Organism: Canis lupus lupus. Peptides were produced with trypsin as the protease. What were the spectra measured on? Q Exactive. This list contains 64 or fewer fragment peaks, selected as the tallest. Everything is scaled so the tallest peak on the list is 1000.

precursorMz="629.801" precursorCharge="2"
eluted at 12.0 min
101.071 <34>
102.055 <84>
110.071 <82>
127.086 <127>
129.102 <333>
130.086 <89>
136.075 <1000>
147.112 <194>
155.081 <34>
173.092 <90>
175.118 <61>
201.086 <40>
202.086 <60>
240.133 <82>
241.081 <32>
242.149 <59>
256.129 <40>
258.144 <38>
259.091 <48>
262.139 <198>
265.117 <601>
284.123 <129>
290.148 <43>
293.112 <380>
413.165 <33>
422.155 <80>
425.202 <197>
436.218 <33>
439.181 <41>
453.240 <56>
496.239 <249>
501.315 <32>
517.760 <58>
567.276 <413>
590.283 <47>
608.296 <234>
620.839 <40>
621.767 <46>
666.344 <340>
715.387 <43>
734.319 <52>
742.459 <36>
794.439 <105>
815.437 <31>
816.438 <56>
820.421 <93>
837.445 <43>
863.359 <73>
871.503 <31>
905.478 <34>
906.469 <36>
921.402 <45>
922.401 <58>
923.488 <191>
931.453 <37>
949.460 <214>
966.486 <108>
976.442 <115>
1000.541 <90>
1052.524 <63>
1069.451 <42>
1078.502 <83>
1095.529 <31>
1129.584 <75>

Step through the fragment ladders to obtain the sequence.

Neutral precursor mass: 1257.587 Da, from m/z 629.801 at charge 2+.

y series from the C-terminal end, starting value H2O + H+ (19.018):
y1 147.112: +128.094 = K
y2 262.139: +115.027 = D
y3 425.202: +163.063 = Y
y4 496.239: +71.037 = A
y5 567.276: +71.037 = A
y6 666.344: +99.068 = V
y7 837.445: +171.101 = K(+43.01)
y8 966.486: +129.041 = E
y9 1095.529: +129.043 = E
From the last y ion up to MH+: 163.07 = Y

From the N-terminus, the b series, with one proton (1.007) as its origin:
b2 293.112: +292.105 = maybe E + Y; order not shown
b3 422.155: +129.043 = E

Match = YEEK(carb)VAAYDK, mass (calc.) = 1257.588 Da.

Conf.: high, 90%
Identified fragments:
102.055 → imm(E)
129.102 → y1-18
130.086 → y1-17
136.075 → imm(Y)
147.112 → y1
241.081 → int EE-18
242.149 → int VAA
259.091 → int EE
262.139 → y2
265.117 → a2
293.112 → b2
422.155 → b3
425.202 → y3
496.239 → y4
567.276 → y5
666.344 → y6
820.421 → y7-17
837.445 → y7
949.460 → y8-17
966.486 → y8
1078.502 → y9-17
1095.529 → y9